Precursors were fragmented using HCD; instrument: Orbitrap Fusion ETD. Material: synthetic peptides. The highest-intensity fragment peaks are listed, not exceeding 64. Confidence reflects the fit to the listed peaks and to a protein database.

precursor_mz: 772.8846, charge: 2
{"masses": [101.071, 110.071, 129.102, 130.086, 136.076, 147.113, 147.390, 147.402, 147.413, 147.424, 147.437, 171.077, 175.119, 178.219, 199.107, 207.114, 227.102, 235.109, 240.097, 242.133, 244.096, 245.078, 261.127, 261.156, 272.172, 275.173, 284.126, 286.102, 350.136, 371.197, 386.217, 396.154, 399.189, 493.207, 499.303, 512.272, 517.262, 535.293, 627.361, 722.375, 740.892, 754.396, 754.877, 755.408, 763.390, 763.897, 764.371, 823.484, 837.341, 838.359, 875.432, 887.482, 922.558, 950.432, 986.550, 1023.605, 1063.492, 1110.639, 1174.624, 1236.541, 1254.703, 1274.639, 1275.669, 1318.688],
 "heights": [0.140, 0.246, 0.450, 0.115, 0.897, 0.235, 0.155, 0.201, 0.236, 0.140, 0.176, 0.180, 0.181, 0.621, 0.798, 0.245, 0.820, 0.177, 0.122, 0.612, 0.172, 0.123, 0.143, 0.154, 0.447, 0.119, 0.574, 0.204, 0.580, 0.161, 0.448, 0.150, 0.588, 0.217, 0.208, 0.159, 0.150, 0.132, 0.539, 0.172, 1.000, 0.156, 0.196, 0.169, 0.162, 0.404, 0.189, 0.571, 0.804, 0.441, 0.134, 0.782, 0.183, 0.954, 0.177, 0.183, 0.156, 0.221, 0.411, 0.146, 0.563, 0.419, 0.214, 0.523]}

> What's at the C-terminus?
The residue is arginine (R).

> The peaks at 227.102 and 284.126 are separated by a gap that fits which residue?
The difference is 57.024, which corresponds to glycine (G), residue mass 57.021.

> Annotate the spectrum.
y1 +R 175.12, y2 +P 272.17, y3 +N 386.22, y4 +L 499.30, y5 +Q 627.36, y7 +M[Oxidation]L 887.48, y8 +V 986.55, y10 +ST 1174.62, y12 +GS 1318.69, b2 +PE 227.10, b3 +G 284.13, y7-CH4SO 823.48, y8-CH4SO 922.56, y9-CH4SO 1023.61, y9-H2O²⁺ 535.29, y10-CH4SO 1110.64, y12-CH4SO 1254.70, a2 199.11, p-CH4SO²⁺ 740.89, p-H2O²⁺ 763.90, imm(Q) 101.07

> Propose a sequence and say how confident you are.
PEGSSTVM[Oxidation]LQLNPR 0.90

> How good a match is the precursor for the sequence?
m/z (calc) = 772.8905; error = -7.6 ppm.